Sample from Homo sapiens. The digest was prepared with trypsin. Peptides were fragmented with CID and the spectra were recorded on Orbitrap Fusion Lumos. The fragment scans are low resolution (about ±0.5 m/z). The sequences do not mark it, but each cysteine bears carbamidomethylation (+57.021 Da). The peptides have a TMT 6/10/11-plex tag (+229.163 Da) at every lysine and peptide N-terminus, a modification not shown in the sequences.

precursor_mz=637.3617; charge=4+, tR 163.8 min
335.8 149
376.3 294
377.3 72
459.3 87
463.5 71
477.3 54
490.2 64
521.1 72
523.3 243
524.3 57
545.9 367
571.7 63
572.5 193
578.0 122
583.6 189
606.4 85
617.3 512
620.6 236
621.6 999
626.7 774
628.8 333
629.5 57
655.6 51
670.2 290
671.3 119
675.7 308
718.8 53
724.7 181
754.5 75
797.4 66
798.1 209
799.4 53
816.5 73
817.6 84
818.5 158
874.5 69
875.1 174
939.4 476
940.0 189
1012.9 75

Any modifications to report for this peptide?
Yes. Reportable: oxidation on M17.

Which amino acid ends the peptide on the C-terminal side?
Residue: lysine (K).

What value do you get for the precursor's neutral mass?
Result 2545.418 Da; calc: (m/z − 1.00728) × 4.

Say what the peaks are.
376.3: y1 +K | 523.3: y2 +M[Oxidation] | 670.2: y3 +F | 335.8: y3++ | 799.4: y4 +E | 797.4: y11++ | 490.2: b2 +FI | 816.5: b6 | 477.3: b7++ +H | 655.6: b10++ +SLR | 545.9: b13+++ +PLD | 874.5: b14++ +I | 583.6: b14+++ | 939.4: b15++ +E | 626.7: b15+++ | 1012.9: b16++ +F | 675.7: b16+++ | 724.7: b17+++ +M[Oxidation] | 524.3: y2 isotope | 671.3: y3 isotope

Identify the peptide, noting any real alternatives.
FIPATGHSLRPLDIEFM[Oxidation]K
Confidence in the match: very high
Other candidates: n/a

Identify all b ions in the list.
b2, b6, b7, b10, b13, b14, b15, b16 and b17.

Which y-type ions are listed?
y1, y2, y3, y4 and y11.

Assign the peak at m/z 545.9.
mz=545.9; ion=b13+++; description=the first 13 residues (FIPATGHSLRPLD), charge 3+

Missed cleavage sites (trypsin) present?
The peptide contains none.